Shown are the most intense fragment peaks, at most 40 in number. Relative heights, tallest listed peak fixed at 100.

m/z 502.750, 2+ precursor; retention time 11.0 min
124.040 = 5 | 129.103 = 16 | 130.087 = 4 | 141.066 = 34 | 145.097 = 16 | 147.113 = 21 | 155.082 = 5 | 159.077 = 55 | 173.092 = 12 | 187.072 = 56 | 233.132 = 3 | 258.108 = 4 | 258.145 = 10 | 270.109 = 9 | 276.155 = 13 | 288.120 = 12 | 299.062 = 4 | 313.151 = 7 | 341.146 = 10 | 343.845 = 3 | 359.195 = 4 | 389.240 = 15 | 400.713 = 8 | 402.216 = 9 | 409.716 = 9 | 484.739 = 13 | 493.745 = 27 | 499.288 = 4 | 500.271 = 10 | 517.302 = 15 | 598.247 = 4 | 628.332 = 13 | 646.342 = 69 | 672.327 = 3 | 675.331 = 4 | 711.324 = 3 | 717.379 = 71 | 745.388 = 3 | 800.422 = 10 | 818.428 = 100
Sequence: GETAEQLEK
Match confidence: 99%
Also possible: n/a
Mods: none
Chemical formula: C41H69N11O18
Calculated mass: 1003.4822 Da
Order not fixed by the main ion series: G1-E2
Ions assigned:
| m/z | ion |
|---|---|
| 129.103 | y1-H2O |
| 130.087 | y1-NH3 |
| 145.097 | internal-TA-CO |
| 147.113 | y1 |
| 155.082 | internal-TA-H2O |
| 159.077 | a2 |
| 173.092 | internal-TA |
| 187.072 | b2 |
| 258.108 | internal-EQ |
| 258.145 | y2-H2O |
| 270.109 | b3-H2O |
| 276.155 | y2 |
| 288.120 | b3 |
| 341.146 | b4-H2O |
| 359.195 | y6++ |
| 389.240 | y3 |
| 400.713 | y7-H2O++ |
| 409.716 | y7++ |
| 493.745 | parent-H2O++ |
| 499.288 | y4-H2O |
| 500.271 | y4-NH3 |
| 517.302 | y4 |
| 598.247 | b6-H2O |
| 628.332 | y5-H2O |
| 646.342 | y5 |
| 717.379 | y6 |
| 800.422 | y7-H2O |
| 818.428 | y7 |

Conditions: The sample was obtained from Homo sapiens. Fragmentation | HCD.